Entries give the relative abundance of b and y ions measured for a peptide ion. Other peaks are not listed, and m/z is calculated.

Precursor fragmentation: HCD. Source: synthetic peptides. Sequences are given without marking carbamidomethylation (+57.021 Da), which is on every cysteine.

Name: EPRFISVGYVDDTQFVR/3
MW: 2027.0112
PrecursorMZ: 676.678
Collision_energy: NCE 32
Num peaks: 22
175.12 27 y1
227.10 5 b2
274.19 7 y2
325.68 1 y5(2+)
421.26 17 y3
443.74 4 b8(2+)
490.25 1 y8(2+)
530.27 3 b4
549.31 13 y4
574.81 1 b10(2+)
643.36 5 b5
650.36 37 y5
730.39 12 b6
765.39 33 y6
829.46 11 b7
880.42 100 y7
886.48 45 b8
979.48 30 y8
1049.54 29 b9
1142.55 5 y9
1148.61 2 b10
1199.57 9 y10

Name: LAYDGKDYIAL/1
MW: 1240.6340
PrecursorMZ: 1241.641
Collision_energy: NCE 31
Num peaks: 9
185.13 23 b2
463.22 26 b4
520.24 15 b5
648.34 26 b6
763.36 88 b7
779.43 20 y7
926.43 100 b8
1039.51 63 b9
1110.55 19 b10

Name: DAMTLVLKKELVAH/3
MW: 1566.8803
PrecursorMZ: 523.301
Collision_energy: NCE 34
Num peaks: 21
156.08 100 y1
187.07 37 b2
227.11 31 y2
318.11 6 b3
326.18 7 y3
348.71 2 y6(2+)
412.75 8 y7(2+)
419.16 6 b4
439.27 5 y4
469.30 17 y8(2+)
518.83 27 y9(2+)
568.31 10 y5
575.37 28 y10(2+)
625.90 59 y11(2+)
691.42 36 y12(2+)
696.40 20 y6
726.93 2 y13(2+)
824.50 17 y7
937.58 17 y8
1036.65 6 y9
1149.74 2 y10

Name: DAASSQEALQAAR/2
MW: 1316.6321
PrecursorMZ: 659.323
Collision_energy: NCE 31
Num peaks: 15
175.12 59 y1
187.07 100 b2
246.16 18 y2
258.11 74 b3
317.19 41 y3
345.14 30 b4
432.17 8 b5
445.25 47 y4
558.34 33 y5
629.37 63 y6
758.42 74 y7
886.47 36 y8
973.51 82 y9
1060.54 67 y10
1131.58 19 y11

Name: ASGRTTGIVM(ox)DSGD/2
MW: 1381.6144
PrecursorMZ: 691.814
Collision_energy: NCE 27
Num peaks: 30
134.04 6 y1
159.08 3 b2
191.07 15 y2
278.10 19 y3
372.20 6 b4
372.70 2 b8(2+)
393.13 22 y4
422.24 10 b9(2+)
473.25 6 b5
495.76 16 b10(2+)
540.16 50 y5
553.27 34 b11(2+)
574.29 17 b6
596.78 37 b12(2+)
612.78 3 y12(2+)
625.30 13 b13(2+)
631.32 10 b7
639.23 36 y6
656.30 2 y13(2+)
744.40 92 b8
752.31 2 y7
809.33 5 y8
843.47 100 b9
910.38 3 y9
990.50 41 b10
1011.43 1 y10
1105.53 17 b11
1167.53 1 y11
1192.56 3 b12
1224.55 3 y12